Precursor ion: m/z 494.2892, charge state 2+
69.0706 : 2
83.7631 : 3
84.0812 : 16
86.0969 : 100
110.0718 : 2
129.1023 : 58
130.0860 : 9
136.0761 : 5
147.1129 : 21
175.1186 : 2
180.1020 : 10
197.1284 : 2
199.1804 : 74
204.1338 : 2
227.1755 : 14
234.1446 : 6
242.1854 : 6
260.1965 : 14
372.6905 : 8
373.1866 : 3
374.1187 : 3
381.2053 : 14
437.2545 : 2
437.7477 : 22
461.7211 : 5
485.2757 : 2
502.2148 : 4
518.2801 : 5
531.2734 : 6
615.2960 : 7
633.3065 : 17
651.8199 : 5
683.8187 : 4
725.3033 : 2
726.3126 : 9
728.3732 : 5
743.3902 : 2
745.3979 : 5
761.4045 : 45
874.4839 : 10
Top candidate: IIKDEELK [0.99]
PTMs: none; Elemental formula: C44H78N10O15; Calculated mass: 986.5648 Da; Precursor mass error: -1.0 ppm; Explained intensity: 85%; Source protein: Stress-induced-phosphoprotein 1 (PSYICH_LOCUS12212, A0A9P0D9B6); Protein's organism: Psylliodes chrysocephalus; Measured neutral mass: 986.564 Da; Order not fixed by the main ion series: none
Peak assignments: imm K-NH3 = 84.0812, imm L/I = 86.0969, y1-H2O = 129.1023, y1-NH3 = 130.0860, y1 = 147.1129, a2 = 199.1804, b2 = 227.1755, y2-H2O = 242.1854, y2 = 260.1965, y6-NH3++ = 372.6905, int. DEE = 374.1187, y6++ = 381.2053, y7++ = 437.7477, int. KDEE = 502.2148, y4 = 518.2801, y5-H2O = 615.2960, y5 = 633.3065, b6 = 728.3732, y6-H2O = 743.3902, y6 = 761.4045, y7 = 874.4839

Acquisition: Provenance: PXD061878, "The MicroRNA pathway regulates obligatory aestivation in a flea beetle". The sample under study is from Psylliodes chrysocephalus. Proteins were subjected to digestion with trypsin. Fragmentation by HCD; spectra measured on Q Exactive.